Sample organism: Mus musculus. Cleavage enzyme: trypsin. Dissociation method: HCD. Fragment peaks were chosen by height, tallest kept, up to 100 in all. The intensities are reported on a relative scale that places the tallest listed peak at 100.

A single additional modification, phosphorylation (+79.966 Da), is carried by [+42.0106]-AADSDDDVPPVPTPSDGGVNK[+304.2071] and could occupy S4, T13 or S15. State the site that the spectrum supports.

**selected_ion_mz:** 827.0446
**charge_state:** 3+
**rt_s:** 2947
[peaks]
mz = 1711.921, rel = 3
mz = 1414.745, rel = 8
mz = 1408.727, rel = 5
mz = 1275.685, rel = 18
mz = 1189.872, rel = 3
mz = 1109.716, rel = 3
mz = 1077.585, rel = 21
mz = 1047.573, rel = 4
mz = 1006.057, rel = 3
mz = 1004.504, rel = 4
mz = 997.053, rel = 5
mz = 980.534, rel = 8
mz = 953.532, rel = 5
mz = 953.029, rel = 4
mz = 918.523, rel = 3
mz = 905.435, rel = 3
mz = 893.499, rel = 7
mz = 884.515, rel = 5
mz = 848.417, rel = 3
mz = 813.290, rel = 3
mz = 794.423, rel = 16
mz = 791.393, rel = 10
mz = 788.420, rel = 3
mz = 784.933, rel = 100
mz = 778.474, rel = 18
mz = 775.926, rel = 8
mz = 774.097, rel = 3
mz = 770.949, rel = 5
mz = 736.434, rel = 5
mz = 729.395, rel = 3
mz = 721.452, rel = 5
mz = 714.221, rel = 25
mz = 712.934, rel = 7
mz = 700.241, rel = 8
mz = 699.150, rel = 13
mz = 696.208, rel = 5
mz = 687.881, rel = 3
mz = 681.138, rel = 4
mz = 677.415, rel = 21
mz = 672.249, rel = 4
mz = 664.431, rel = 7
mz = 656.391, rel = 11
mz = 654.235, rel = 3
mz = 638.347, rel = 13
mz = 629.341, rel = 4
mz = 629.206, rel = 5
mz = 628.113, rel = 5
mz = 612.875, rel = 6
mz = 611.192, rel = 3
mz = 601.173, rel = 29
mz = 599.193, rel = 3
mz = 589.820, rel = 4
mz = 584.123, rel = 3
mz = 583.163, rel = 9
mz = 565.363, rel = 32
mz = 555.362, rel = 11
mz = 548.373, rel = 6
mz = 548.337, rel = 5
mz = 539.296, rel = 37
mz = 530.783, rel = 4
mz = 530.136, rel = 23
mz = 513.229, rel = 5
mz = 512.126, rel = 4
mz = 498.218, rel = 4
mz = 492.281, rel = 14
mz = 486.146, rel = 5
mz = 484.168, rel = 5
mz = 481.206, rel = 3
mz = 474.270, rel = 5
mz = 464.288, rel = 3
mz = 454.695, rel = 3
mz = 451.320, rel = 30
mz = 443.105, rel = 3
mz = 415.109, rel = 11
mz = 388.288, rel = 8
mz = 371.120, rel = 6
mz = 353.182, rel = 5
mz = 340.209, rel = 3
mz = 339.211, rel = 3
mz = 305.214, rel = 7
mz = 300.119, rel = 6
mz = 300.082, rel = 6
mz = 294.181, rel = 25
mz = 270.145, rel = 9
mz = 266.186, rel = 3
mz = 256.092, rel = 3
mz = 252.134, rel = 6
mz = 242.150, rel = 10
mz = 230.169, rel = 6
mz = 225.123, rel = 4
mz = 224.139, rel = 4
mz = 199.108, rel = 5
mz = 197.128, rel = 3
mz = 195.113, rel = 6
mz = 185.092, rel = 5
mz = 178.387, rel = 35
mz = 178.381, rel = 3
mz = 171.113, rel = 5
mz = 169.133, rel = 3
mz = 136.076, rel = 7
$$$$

S4 accounts for y10++ at 638.347, y13++ at 784.933 and y10 at 1275.685, which T13 cannot do. Agreement with y8++ at 539.296, y13++ at 784.933 and y8 at 1077.585 is found for S4 but not for S15. The modified site is S4, giving [+42.0106]-AADS[+79.9663]DDDVPPVPTPSDGGVNK[+304.2071].

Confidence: almost certain, 99%
Fragment annotation:
VP-CO internal	169.13
PT-CO internal	171.11
b2	185.09
PP internal	195.11
VP internal	197.13
PT internal	199.11
VPP internal	294.18
b3	300.12
intact tag	305.21
y1	451.32
b5-H3PO4	484.17
PPVPT internal	492.28
PTPSD internal	498.22
PSDGGV internal	513.23
y8-NH3++	530.78
y8++	539.30
y2-NH3	548.34
y2	565.36
y9++	589.82
b6-H3PO4	599.19
y10-H2O++	629.34
y10++	638.35
y3	664.43
y11++	687.88
b7-H3PO4	714.22
y4	721.45
y13-H2O++	775.93
y5	778.47
y13++	784.93
b8-H3PO4	813.29
y6	893.50
y7	980.53
y8	1077.59
y10	1275.69